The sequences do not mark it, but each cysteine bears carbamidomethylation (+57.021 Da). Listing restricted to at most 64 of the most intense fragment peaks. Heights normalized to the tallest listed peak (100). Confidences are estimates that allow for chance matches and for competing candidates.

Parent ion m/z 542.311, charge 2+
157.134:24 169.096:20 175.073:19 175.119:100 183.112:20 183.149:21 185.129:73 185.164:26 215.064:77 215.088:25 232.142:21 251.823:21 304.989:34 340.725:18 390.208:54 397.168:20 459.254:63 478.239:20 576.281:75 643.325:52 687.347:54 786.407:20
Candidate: LALVGGNPGTGK (prob. 90%)
Mods: none; Share of listed intensity explained: 27%; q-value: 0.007; Protein: Uncharacterized protein Rv2004c (Rv2004c, P9WLN3); Protein positions: 324-335; Species: Mycobacterium tuberculosis; Observed mass: 1082.607 Da; Order not fixed by the main ion series: L1-A2, G5-N7, P8-K12
Marked peaks:
a2 157.134
b2 185.129
y5 459.254
y8 687.347
y9 786.407

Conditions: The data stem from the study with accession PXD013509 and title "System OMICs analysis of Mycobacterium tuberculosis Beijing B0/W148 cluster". Organism(s): Mycobacterium tuberculosis. Sample details: material: cells; medium: Middlebrook 7H9 with OADC; extract: whole-cell lysate, in-gel trypsin digest. Protease for the digest: trypsin. The data come from Q Exactive.